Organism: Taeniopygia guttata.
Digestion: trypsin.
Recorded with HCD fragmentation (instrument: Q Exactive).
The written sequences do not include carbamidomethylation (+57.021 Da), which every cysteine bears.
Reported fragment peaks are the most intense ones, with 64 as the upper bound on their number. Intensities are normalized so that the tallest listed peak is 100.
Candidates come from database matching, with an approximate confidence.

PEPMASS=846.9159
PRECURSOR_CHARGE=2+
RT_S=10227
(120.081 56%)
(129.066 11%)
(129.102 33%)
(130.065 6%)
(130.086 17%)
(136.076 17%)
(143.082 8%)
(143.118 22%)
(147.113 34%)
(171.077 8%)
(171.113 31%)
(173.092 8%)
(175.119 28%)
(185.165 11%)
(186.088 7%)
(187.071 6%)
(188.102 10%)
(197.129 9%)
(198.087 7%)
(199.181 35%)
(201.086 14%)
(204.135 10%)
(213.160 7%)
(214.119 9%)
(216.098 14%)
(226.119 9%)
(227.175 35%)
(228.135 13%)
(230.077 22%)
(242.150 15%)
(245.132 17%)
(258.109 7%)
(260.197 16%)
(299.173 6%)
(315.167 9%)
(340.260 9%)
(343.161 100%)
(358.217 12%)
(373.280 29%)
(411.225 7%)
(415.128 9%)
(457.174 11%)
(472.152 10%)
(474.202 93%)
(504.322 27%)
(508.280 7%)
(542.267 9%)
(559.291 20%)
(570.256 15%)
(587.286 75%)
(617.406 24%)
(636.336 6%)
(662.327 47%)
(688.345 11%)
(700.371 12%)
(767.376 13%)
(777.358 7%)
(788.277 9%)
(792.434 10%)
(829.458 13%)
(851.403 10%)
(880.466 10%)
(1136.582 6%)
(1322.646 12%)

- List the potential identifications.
  GLAEGEQQLMQDFVK, 99%

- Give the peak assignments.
  - immonium F, 120.081
- y1, 147.113
- y1-H2O, 129.102
- b2, 171.113
- a2, 143.118
- y1-NH3, 130.086
- b3, 242.150
- y6, 767.376
- y11, 1322.646
- y7, 880.466
- y4, 508.280
- y9, 1136.582
- y5, 636.336

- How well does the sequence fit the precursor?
  A theoretical m/z of 846.9167 puts the error at -1.0 ppm.

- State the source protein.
  LIM and cysteine rich domains 1 (LMCD1, A0A674H9Y2), residues 243 to 257.

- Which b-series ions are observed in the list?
  b2 and b3.

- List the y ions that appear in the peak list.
  y1, y4, y5, y6, y7, y9 and y11.